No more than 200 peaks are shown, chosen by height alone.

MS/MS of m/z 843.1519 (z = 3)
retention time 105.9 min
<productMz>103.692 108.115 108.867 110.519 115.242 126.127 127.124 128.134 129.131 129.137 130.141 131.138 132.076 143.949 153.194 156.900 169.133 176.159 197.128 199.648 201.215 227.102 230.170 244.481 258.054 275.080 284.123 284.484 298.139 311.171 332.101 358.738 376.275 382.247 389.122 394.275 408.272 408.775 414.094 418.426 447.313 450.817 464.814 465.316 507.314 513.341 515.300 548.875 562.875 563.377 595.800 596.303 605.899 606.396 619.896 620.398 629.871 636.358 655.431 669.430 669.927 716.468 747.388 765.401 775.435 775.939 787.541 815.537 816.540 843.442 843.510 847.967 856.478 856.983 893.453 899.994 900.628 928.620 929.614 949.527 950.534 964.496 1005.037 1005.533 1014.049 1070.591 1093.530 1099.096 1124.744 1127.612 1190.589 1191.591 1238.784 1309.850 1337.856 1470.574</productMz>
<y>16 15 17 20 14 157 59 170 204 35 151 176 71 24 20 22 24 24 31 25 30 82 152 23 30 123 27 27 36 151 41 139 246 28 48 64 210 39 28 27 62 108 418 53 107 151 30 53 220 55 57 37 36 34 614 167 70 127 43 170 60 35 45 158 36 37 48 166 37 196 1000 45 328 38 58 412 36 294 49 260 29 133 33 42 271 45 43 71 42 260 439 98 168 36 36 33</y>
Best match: [+229.1629]-K[+229.1629]EVIPVNVPEAQEEMK[+229.1629] (0.99)
Modifications: a TMT 6/10/11-plex tag on the N-terminus, a TMT 6/10/11-plex tag on K1 and a TMT 6/10/11-plex tag on K16 | Chemical formula: C104[13C]12H194N23[15N]3O33S | Monoisotopic mass: 2526.4336 Da | Precursor error: +0.1 ppm | Matched intensity: 58% | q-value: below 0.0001 | Protein: Glutamate--tRNA ligase (EPRS1, A0ABI7W2Q3) | Measured neutral mass: 2526.434 Da | Residues whose order the peaks leave open: K1-E2
Peak identities:
126.127 reporter
127.124 reporter
128.134 reporter
129.131 reporter
129.137 reporter
130.141 reporter
131.138 reporter
169.133 int PV-CO
197.128 int PV
227.102 int PE
230.170 whole tag
298.139 int PEA
311.171 int PVN
358.738 b2++
376.275 y1
408.272 b3++
408.775 b3++ isotope
464.814 b4++
465.316 b4++ isotope
507.314 y2
513.341 b5++
562.875 b6++
563.377 b6++ isotope
595.800 y8++
596.303 y8++ isotope
619.896 b7++
620.398 b7++ isotope
636.358 y3
669.430 b8++
669.927 b8++ isotope
716.468 b2
747.388 y4-H2O
765.401 y4
787.541 a3
815.537 b3
816.540 b3 isotope
893.453 y5
900.628 a4
928.620 b4
964.496 y6
1093.530 y7
1124.744 b6
1190.589 y8
1191.591 y8 isotope
1238.784 b7
1309.850 a8
1337.856 b8

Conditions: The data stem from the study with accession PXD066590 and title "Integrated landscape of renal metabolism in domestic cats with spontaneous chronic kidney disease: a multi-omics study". The specimen is from Felis catus. Experimental condition: material: kidney cortex. Peptides were produced with trypsin as the protease. Analysis was carried out on Orbitrap Fusion Lumos.